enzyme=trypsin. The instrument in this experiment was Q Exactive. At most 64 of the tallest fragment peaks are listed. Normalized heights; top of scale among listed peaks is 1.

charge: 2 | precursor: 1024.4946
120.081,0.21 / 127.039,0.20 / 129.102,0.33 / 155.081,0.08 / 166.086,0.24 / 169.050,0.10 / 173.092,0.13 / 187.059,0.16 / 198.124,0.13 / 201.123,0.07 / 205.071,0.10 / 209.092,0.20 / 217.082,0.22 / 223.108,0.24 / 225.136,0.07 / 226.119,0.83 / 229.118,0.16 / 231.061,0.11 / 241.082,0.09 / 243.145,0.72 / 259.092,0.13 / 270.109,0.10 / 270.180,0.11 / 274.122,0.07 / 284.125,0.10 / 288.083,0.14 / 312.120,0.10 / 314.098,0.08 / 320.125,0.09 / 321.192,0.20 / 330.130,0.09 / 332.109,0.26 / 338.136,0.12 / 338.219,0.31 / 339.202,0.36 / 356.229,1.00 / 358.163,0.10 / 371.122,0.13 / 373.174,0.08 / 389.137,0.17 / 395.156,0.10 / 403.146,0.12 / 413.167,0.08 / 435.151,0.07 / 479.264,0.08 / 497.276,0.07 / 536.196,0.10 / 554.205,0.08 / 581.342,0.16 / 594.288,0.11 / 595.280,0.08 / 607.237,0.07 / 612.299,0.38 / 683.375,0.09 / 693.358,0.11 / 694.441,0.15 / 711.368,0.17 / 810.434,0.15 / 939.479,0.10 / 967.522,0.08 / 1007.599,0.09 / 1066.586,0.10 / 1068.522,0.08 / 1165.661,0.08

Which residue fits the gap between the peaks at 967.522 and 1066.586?
Delta = 99.064; match: valine (V) (residue mass 99.068).

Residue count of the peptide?
The peptide is 19 residues long.

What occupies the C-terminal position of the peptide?
F = phenylalanine.

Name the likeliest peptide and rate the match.
1. NKIPQLGTDVVEEATDDGF	99%

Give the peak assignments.
166.086 -> y1, 223.108 -> y2, 338.136 -> y3, 554.205 -> y5, 243.145 -> b2, 356.229 -> b3, 581.342 -> b5, 967.522 -> b9, 1066.586 -> b10, 1165.661 -> b11, 320.125 -> y3-H2O, 435.151 -> y4-H2O, 536.196 -> y5-H2O, 607.237 -> y6-H2O, 225.136 -> b2-H2O, 226.119 -> b2-NH3, 338.219 -> b3-H2O, 339.202 -> b3-NH3, 155.081 -> internal AT-H2O, 173.092 -> internal AT, 201.123 -> internal VE-CO, 217.082 -> internal TD, 229.118 -> internal VE, 231.061 -> internal DD, 241.082 -> internal EE-H2O, 259.092 -> internal EE, 288.083 -> internal DDG, 312.120 -> internal EEA-H2O, 314.098 -> internal TDD-H2O, 330.130 -> internal EEA, 332.109 -> internal TDD, 358.163 -> internal VEE, 373.174 -> internal GTDV, 403.146 -> internal ATDD, 497.276 -> internal PQLGT, 612.299 -> internal PQLGTD, 120.081 -> Imm-F